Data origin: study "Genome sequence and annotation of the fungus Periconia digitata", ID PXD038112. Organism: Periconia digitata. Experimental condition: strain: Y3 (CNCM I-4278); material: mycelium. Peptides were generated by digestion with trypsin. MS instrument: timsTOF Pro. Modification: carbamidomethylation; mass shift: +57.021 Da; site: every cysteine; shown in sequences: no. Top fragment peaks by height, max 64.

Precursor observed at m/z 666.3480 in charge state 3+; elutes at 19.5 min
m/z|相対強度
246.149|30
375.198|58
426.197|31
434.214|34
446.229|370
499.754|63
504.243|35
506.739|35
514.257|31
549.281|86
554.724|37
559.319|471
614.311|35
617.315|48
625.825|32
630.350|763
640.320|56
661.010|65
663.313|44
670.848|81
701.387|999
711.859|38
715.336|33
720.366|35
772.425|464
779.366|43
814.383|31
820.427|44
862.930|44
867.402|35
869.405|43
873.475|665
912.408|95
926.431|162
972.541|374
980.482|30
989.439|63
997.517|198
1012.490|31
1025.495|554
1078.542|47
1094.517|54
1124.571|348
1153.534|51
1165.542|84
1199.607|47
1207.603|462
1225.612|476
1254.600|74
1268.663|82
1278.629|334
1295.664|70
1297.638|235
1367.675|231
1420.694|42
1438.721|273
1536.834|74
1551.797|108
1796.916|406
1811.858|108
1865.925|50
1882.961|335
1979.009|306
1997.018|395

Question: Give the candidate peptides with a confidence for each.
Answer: LSGTTGHSQGVVTAAAIAEAR (prob. 99%)

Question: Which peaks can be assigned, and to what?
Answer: 375.198 [y3+], 446.229 [y4+], 559.319 [y5+], 630.350 [y6+], 701.387 [y7+], 772.425 [y8+], 873.475 [y9+], 972.541 [y10+], 1796.916 [y19+], 869.405 [b9+], 926.431 [b10+], 1025.495 [b11+], 1124.571 [b12+], 1225.612 [b13+], 1367.675 [b15+], 1438.721 [b16+], 1551.797 [b17+], 1865.925 [y20-H2O+], 426.197 [b9-H2O++], 504.243 [b11-H2O++], 1207.603 [b13-H2O+], 1278.629 [b14-H2O+], 640.320 [b14-NH3++], 1420.694 [b16-H2O+], 1997.018 [precursor+]